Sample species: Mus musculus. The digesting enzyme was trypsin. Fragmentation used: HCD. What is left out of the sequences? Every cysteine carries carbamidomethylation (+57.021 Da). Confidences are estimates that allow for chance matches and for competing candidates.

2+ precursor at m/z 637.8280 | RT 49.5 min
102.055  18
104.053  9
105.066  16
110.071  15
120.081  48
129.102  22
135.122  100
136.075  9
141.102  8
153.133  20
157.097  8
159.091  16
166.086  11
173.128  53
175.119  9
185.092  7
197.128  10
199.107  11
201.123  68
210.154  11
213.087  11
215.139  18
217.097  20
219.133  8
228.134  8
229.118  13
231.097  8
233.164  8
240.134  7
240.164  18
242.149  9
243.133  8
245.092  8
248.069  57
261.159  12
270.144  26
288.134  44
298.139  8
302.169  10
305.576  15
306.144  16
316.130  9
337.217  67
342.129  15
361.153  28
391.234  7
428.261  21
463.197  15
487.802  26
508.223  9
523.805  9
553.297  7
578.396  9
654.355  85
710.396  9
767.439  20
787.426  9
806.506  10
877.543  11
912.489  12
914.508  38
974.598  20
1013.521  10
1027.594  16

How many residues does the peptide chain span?
The peptide has 11 residues.

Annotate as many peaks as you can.
Imm-E at 102.055, Imm-F at 120.081, y1 at 175.119, b2 at 248.069, b3 at 361.153, y4 at 428.261, b4 at 508.223, y6 at 654.355, y7 at 767.439, y8 at 914.508, y9 at 1027.594

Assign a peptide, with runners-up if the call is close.
SCIFLPEPVGR
Assignment confidence: 0.99

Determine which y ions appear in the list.
y1, y4, y6, y7, y8 and y9.

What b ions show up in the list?
b2, b3 and b4.